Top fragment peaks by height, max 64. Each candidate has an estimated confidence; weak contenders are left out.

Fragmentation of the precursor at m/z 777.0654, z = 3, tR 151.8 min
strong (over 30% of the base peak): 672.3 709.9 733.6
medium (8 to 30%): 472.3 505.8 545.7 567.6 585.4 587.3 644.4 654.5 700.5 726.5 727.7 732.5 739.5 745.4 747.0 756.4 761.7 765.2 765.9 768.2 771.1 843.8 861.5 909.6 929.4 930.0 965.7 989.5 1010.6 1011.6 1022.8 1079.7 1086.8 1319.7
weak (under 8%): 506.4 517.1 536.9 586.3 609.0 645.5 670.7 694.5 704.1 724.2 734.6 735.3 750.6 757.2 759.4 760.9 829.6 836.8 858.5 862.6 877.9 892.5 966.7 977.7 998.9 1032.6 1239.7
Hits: {"(tmt)-AANVFEQTC(cam)GLQHGDRLAL": "99%"}
Elemental formula: C97[13C]4H162N29[15N]O31S
Precursor error: -4.5 ppm
Bond coverage: 14 of 18
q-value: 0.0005
Specificity: one end was not made by the enzyme
Fragment matches: {"472.3": "y4", "585.4": "b4", "586.3": "b4 iso1", "587.3": "y5", "644.4": "y6", "654.5": "b10++", "672.3": "b16+++", "709.9": "b17+++", "732.5": "b5", "733.6": "b18+++", "765.9": "b12-H2O++", "771.1": "precursor-H2O+++", "843.8": "b13++", "861.5": "b6", "862.6": "b6 iso1", "892.5": "y8-NH3", "909.6": "y8", "929.4": "b15++", "989.5": "b7", "1079.7": "y10", "1239.7": "y11"}

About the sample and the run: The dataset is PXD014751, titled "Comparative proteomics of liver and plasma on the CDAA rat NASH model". The analysed material came from Rattus norvegicus. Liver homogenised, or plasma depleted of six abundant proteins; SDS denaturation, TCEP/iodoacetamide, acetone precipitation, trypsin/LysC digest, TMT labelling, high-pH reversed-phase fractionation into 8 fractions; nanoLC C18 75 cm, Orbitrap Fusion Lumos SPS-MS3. Recorded for this sample: strain: Han Wistar (RjHan:WI); time: 12 weeks on diet; diet: CDAA and CSAA animals mixed in one TMT plex. Cleavage enzyme: trypsin. Mass spectrometer: Orbitrap Fusion Lumos. Fragmentation method: CID. The fragment scans are low resolution (about ±0.5 m/z).